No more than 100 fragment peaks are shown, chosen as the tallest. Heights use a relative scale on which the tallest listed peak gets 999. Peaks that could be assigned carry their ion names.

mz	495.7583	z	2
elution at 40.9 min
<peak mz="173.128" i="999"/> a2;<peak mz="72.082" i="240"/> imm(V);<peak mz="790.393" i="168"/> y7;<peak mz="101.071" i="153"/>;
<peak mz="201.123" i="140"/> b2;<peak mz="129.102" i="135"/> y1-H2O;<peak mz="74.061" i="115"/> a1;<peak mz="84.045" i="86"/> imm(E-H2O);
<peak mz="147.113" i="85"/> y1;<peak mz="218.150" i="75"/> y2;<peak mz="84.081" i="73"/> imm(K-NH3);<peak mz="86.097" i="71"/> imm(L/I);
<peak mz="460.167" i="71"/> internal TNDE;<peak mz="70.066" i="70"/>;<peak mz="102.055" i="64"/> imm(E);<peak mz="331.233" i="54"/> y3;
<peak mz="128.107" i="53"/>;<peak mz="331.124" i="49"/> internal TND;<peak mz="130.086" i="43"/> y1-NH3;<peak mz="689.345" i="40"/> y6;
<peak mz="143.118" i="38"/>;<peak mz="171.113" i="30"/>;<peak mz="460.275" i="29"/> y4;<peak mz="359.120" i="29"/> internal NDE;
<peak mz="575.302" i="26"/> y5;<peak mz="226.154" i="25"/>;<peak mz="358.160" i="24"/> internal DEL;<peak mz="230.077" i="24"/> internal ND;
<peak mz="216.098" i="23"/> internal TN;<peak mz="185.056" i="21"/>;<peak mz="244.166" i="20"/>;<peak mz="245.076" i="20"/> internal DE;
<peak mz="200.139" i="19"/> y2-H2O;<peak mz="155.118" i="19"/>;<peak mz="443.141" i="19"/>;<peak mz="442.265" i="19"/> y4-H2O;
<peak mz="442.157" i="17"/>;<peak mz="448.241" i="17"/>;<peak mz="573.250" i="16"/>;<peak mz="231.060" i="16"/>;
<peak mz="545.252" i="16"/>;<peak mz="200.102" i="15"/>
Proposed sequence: TVTNDELAK (prob. 0.99)
Mods: none
Calculated monoisotopic mass: 989.5029 Da
Explained intensity: 83%
Bond coverage: 7 of 8
Organism: Glycine max
Precursor neutral mass: 989.502 Da
Order not shown by the fragments: T1-V2

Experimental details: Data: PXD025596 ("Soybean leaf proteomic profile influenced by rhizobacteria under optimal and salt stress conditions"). Organism: Glycine max. Conditions of this sample: material: leaf; setting: growth chamber, vermiculite; time: 28 days after planting. Protease used: trypsin. Acquisition instrument: Q Exactive HF.